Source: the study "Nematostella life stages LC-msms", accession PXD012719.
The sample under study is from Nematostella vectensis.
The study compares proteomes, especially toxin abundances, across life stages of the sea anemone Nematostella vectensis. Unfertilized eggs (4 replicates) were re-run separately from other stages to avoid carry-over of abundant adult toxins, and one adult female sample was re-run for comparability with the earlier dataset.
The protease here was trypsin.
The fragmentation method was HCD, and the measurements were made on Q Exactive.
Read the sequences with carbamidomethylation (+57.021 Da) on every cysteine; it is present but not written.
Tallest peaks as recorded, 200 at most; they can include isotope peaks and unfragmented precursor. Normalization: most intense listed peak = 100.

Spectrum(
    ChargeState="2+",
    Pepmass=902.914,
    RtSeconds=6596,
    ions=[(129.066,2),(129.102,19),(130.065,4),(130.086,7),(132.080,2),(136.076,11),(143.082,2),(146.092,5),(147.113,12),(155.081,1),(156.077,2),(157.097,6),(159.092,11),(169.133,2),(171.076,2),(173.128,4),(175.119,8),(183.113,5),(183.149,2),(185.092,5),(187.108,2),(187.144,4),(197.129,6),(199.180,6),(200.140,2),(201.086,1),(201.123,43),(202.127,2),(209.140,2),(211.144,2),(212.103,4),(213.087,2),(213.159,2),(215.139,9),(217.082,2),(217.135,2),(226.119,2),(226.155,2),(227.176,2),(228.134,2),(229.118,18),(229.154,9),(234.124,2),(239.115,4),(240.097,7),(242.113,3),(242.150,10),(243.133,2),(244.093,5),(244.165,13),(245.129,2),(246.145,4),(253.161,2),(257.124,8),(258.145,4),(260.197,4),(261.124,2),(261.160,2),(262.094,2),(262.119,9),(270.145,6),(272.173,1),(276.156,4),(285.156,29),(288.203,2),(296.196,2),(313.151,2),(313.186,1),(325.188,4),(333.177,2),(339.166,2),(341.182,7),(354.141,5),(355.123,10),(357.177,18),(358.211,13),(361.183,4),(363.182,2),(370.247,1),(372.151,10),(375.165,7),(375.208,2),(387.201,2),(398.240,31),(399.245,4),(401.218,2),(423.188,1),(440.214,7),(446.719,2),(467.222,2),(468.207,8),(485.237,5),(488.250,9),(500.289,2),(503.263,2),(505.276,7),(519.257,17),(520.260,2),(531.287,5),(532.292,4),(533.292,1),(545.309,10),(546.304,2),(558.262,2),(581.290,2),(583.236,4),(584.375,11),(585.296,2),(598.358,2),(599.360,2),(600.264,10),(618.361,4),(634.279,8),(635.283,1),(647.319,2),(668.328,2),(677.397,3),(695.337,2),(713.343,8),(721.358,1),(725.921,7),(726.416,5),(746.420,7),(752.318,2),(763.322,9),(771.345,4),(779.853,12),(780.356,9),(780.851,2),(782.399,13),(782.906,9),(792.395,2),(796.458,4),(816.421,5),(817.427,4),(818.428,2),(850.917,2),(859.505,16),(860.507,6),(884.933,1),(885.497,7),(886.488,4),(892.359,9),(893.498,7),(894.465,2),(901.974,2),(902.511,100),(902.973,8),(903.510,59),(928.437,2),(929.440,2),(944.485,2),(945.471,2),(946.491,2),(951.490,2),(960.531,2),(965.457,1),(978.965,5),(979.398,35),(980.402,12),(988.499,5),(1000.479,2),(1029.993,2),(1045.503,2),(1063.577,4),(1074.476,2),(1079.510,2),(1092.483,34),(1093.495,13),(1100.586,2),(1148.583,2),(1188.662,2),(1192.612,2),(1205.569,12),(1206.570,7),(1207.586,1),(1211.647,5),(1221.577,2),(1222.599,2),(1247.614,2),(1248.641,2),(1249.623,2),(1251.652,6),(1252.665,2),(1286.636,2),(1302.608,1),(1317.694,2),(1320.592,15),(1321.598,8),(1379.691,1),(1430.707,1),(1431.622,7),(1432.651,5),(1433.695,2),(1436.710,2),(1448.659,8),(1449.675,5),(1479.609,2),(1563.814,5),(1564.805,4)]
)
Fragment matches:
ion	m/z
y1 +K	147.113
y2 +E	276.156
y4 +GW	519.257
y5 +D	634.279
y6 +E	763.322
y7 +E	892.359
y8 +S	979.398
y9 +L	1092.483
y10 +I	1205.569
y11 +D	1320.592
y12 +Q	1448.659
b2 +DI	229.118
b3 +Q	357.177
b4 +Q	485.237
b5 +D	600.264
b6 +I	713.343
y1-H2O	129.102
y1-NH3	130.086
y2-H2O	258.145
y9-H2O	1074.476
y11-H2O	1302.608
y12-NH3	1431.622
y13-H2O^2	779.853
b3-H2O	339.166
b4-H2O	467.222
b4-NH3	468.207
b5-NH3	583.236
b6-H2O	695.337
a2	201.123
QQD internal	372.151
immonium W	159.092
a2 isotope	202.127
y4 isotope	520.260
y5 isotope	635.283
y13-H2O^2 isotope	780.356
y13-H2O^2 2nd isotope	780.851
y8 isotope	980.402
y9 isotope	1093.495
y10 isotope	1206.570
y11 isotope	1321.598
Candidates:
#1 DIQQDILSEEDGWEK 99%
Intensity explained: 34% | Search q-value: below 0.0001 | Protein's organism: Nematostella vectensis | Residues whose order the peaks leave open: D1-I2, G12-W13